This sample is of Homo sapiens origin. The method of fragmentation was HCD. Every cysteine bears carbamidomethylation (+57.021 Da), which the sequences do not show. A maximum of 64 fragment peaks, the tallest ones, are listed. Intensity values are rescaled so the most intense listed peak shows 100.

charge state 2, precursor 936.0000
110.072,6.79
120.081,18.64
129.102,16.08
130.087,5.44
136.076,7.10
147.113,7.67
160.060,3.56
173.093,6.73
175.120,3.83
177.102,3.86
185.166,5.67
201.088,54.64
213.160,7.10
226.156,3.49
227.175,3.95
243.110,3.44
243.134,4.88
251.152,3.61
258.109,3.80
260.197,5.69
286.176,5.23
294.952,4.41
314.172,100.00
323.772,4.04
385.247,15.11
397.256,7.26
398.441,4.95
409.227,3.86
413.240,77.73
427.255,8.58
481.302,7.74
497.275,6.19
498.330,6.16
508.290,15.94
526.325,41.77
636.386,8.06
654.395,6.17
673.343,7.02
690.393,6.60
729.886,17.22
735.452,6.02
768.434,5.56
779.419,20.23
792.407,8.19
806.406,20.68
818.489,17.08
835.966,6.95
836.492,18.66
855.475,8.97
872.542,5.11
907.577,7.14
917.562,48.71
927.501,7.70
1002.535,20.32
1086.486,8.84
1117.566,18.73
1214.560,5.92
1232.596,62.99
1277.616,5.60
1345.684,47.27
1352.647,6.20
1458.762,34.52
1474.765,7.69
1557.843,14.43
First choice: AEIVLIDDFSNKEHLK (confident)
Modified residues: none; Share of listed intensity explained: 70%; Bond coverage: 13 of 15; Taxon: Homo sapiens; Order not fixed by the main ion series: A1-E2, K12-E13
Peak identities:
ion	m/z
imm. H	110.072
imm. F	120.081
y_1-H2O	129.102
y_1-NH3	130.087
y_1	147.113
a_2	173.093
int IV-CO	185.166
b_2	201.088
int IV	213.160
int LI	227.175
int EI	243.134
int HL	251.152
y_2	260.197
a_3	286.176
b_3	314.172
a_4	385.247
y_3	397.256
b_4	413.240
a_5	498.330
y_4-H2O	508.290
b_5	526.325
y_5-H2O	636.386
y_5	654.395
y_12++	729.886
y_6	768.434
y_13++	779.419
b_14++	806.406
y_14++	835.966
y_7	855.475
y_8	1002.535
y_9	1117.566
y_10	1232.596
y_12	1458.762
y_13	1557.843